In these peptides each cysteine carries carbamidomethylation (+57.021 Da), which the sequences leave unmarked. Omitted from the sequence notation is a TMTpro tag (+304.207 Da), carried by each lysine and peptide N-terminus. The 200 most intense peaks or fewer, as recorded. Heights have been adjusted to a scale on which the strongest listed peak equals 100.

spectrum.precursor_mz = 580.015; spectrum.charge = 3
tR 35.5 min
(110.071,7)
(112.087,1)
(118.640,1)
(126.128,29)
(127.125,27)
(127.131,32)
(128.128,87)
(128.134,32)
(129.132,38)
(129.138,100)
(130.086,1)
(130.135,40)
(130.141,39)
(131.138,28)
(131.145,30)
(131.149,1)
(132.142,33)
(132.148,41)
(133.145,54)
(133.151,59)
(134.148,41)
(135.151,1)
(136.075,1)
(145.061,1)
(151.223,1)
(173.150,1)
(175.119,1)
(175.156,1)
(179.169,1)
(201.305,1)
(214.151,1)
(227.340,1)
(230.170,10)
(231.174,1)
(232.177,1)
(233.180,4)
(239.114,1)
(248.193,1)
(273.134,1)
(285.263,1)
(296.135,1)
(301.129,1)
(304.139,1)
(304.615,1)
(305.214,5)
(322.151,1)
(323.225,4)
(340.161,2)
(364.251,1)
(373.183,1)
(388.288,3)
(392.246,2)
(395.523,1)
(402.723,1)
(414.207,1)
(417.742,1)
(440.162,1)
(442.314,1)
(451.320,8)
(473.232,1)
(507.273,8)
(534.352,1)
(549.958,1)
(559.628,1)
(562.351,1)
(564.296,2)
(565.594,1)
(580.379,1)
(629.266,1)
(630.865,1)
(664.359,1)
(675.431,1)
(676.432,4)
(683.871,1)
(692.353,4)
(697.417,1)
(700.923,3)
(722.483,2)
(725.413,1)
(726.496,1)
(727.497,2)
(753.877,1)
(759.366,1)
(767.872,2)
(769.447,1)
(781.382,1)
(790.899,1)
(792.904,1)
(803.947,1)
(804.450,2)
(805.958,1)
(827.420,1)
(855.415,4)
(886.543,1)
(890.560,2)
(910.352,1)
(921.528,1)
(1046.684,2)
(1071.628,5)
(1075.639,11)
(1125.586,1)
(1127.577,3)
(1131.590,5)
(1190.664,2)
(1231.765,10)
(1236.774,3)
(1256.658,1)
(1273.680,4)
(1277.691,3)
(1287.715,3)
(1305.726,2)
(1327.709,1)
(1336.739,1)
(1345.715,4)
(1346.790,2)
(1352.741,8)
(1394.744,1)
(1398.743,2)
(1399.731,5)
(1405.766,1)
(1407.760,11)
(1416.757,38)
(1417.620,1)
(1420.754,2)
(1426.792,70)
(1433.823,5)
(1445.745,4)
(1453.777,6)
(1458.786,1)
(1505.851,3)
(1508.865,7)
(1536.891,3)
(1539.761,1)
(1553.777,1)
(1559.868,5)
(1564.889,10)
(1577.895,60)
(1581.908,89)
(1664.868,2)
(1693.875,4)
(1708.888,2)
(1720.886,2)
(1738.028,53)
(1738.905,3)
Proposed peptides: {"SDGQYKK": "90%"}
Mods: only the fixed ones
Formula: C59[13C]21H131N13[15N]6O22
Bond coverage: 6 of 6
Source protein: GDP-L-fucose synthase (Gfus, G3V762)
Measured neutral mass: 1737.023 Da
Residues the ladder does not order: none
Annotation: reporter ion 126.128; reporter ion 127.125; reporter ion 127.131; reporter ion 128.128; reporter ion 128.134; reporter ion 129.132; reporter ion 129.138; reporter ion 130.135; reporter ion 130.141; reporter ion 131.138; reporter ion 131.145; reporter ion 131.149; reporter ion 132.142; reporter ion 132.148; reporter ion 133.145; reporter ion 133.151; reporter ion 134.148; reporter ion 135.151; immonium Y 136.075; tag ion 305.214; a1 364.251; b1 392.246; y2(2+) 442.314; y1 451.320; b2 507.273; b3 564.296; a4 664.359; b4 692.353; a5 827.420; b5 855.415; y3 1046.684; y5 1231.765; b6 1287.715; y6 1346.790; prec 1738.028

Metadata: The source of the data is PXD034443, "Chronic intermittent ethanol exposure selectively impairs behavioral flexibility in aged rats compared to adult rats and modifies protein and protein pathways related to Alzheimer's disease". The sample is from Rattus norvegicus. Sample details: material: hippocampus; time: young adult (8 weeks old at start); tmt mix: ethanol gavage and water gavage rats; fraction: 8. Digestion protease: trypsin. What were the spectra measured on? Q Exactive HF.